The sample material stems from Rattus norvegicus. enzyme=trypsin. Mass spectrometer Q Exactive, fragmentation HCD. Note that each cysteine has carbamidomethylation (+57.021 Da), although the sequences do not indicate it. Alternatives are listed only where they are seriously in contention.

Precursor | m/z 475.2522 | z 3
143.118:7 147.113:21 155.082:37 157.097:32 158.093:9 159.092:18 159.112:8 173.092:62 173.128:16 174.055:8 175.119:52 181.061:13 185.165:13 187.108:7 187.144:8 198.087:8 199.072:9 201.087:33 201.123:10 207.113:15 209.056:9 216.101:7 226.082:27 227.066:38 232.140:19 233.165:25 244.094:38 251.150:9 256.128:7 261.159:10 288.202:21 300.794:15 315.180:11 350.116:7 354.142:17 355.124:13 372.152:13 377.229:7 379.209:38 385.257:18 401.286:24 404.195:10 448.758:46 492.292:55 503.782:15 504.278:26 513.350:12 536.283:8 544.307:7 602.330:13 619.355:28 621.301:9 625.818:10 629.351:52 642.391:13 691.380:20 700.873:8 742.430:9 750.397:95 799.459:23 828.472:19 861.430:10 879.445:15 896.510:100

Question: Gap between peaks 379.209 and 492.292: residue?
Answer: The distance between the peaks is 113.083, which fits the residue mass of leucine or isoleucine (L/I), 113.084.

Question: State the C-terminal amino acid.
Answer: R = arginine.

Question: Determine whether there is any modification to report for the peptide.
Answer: No modifications to list.

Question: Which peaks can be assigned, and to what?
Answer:
157.097	b2
158.093	y1-NH3
175.119	y1
232.140	y2
315.180	y5++
372.152	internal QDQ
379.209	y3
448.758	y8++
492.292	y4
504.278	y9-NH3++
625.818	y11-NH3++
629.351	y5
742.430	y6
799.459	y7
896.510	y8

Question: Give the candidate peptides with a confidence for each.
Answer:
#1 GVQDQPGLHLFGR: 0.99